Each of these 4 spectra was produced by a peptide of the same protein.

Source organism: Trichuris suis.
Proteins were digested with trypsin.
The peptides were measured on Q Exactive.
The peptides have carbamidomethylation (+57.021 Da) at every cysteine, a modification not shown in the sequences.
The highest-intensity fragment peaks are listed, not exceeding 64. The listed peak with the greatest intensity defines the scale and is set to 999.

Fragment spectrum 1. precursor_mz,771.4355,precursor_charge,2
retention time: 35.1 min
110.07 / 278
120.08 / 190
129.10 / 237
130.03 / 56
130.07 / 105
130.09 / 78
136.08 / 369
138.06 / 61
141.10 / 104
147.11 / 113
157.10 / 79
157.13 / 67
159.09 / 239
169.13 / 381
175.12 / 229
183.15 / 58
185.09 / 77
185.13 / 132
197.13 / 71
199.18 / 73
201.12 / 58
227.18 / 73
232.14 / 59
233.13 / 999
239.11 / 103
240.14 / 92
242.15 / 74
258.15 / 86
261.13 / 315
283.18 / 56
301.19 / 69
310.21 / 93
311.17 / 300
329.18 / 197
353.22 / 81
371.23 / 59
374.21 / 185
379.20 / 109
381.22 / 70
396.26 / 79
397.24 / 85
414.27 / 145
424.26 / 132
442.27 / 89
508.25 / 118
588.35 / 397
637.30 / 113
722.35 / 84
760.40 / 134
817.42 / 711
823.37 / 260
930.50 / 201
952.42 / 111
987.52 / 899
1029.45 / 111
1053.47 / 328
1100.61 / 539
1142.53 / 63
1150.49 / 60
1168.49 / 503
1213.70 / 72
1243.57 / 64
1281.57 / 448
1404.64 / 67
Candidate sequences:
1. LAGSILGIGGDVGGSIR	firm
Ion assignments: y11 (987.52) | y9 (817.42) | y12 (1100.61) | y6 (588.35) | b4-H2O (311.17) | y1 (175.12) | y10 (930.50) | b4 (329.18) | a5 (414.27) | y8 (760.40) | b5-H2O (424.26) | b2 (185.13) | internal GSI-H2O (240.14) | b5 (442.27) | internal GSI (258.15) | b3 (242.15) | y13 (1213.70) | a4 (301.19) | a2 (157.13) | internal GSIL (371.23)

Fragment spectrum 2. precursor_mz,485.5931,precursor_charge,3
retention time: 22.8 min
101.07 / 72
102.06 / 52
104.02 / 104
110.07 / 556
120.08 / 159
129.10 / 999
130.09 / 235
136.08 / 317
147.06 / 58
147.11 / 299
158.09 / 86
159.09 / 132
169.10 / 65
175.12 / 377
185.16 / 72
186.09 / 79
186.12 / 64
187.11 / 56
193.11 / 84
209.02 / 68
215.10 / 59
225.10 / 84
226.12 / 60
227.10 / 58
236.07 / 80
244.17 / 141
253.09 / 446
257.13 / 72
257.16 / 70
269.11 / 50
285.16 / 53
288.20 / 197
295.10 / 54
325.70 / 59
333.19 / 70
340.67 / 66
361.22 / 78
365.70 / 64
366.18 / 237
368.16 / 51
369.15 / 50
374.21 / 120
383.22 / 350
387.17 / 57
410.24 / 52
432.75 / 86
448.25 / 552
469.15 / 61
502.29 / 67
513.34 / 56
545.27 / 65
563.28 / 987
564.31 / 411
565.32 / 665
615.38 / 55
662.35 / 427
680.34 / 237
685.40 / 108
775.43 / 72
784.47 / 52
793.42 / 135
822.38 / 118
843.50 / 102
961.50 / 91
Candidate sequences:
1. DHLKGEIVDSSVR	firm
Ion assignments: y5 (563.28) | imm H (110.07) | y4 (448.25) | b2 (253.09) | y6 (662.35) | y1 (175.12) | b3 (366.18) | b6 (680.34) | b7 (793.42) | y9 (961.50) | y1-NH3 (158.09) | a2 (225.10) | y3 (361.22) | y7 (775.43) | y2-NH3 (257.16) | b6++ (340.67) | internal SV-H2O (169.10) | y5-H2O (545.27) | internal KG (186.12) | internal VD (215.10) | internal SV (187.11) | imm E (102.06)

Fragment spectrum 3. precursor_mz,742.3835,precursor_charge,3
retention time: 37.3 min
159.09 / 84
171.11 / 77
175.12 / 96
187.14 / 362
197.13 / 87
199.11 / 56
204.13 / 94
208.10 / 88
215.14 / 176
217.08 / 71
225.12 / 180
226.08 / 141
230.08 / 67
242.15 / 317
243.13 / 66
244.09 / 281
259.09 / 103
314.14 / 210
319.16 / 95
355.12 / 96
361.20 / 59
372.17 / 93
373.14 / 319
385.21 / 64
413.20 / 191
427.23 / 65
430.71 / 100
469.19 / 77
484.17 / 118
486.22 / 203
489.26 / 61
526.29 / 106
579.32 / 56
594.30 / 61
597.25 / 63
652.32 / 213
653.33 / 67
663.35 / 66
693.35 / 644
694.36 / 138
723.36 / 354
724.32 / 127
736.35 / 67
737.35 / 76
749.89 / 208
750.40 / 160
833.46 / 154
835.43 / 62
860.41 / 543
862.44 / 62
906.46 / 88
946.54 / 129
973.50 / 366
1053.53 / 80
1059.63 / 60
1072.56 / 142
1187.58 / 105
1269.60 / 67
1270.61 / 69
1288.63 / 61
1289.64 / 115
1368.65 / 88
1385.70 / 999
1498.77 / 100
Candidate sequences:
1. LQNEELLPTDVLHAYQWR	firm
Ion assignments: y11 (1385.70) | y11++ (693.35) | y6 (860.41) | y7 (973.50) | y5 (723.36) | internal NEE (373.14) | b2 (242.15) | internal NE (244.09) | y4 (652.32) | internal PTD (314.14) | y12++ (749.89) | internal NEEL (486.22) | internal PTDV (413.20) | b2-NH3 (225.12) | y8 (1072.56) | internal NE-H2O (226.08) | internal PTDVL (526.29) | y9 (1187.58) | internal EE (259.09) | y12 (1498.77) | y6++ (430.71) | internal NEE-H2O (355.12) | y1 (175.12) | internal EEL (372.17) | y11-NH3 (1368.65) | imm W (159.09) | internal PT-CO (171.11) | internal TD (217.08) | y10-H2O (1270.61) | internal EL (243.13) | b5-NH3 (597.25) | y14-NH3++ (862.44) | y9++ (594.30) | y10 (1288.63) | y3 (489.26) | y2 (361.20) | internal PT (199.11)
Probably mixed in: TLSEFAQQFLDGK (2+), giving y2 (204.13) | b2 (215.14) | y3 (319.16) | y7 (835.43) | y9 (1053.53) | y11 (1269.60)

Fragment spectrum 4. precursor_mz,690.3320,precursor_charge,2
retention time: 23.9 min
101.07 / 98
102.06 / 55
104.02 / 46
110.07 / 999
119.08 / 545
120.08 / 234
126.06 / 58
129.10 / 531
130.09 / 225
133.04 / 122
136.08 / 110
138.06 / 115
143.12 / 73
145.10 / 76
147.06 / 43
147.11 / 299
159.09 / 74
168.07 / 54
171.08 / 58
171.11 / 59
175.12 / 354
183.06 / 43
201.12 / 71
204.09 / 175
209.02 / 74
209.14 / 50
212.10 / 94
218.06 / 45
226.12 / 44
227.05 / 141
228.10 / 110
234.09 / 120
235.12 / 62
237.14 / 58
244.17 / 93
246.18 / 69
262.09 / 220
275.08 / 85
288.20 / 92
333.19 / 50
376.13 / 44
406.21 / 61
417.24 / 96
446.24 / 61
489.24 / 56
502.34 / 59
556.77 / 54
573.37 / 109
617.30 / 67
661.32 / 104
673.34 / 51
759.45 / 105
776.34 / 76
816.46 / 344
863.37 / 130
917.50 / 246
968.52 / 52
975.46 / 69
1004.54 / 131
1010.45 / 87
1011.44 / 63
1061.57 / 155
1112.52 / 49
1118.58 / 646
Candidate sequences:
1. TCGGSTGGEATLIR	firm
Ion assignments: y12 (1118.58) | y1 (175.12) | y8 (816.46) | y9 (917.50) | b2 (262.09) | y11 (1061.57) | y10 (1004.54) | imm C(cam) (133.04) | a2 (234.09) | y5 (573.37) | y2 (288.20) | internal CGG (275.08) | y4 (502.34) | imm E (102.06) | b4 (376.13)

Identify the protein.
fatty acid amide hydrolase (M513_08981, A0A085NKM7).

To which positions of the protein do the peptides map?
LQNEELLPTDVLHAYQWR (83-100), TCGGSTGGEATLIR (220-233), LAGSILGIGGDVGGSIR (234-250), DHLKGEIVDSSVR (396-408).

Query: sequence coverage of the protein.
Residues covered: 62; residues in the protein: 591; coverage: 10%.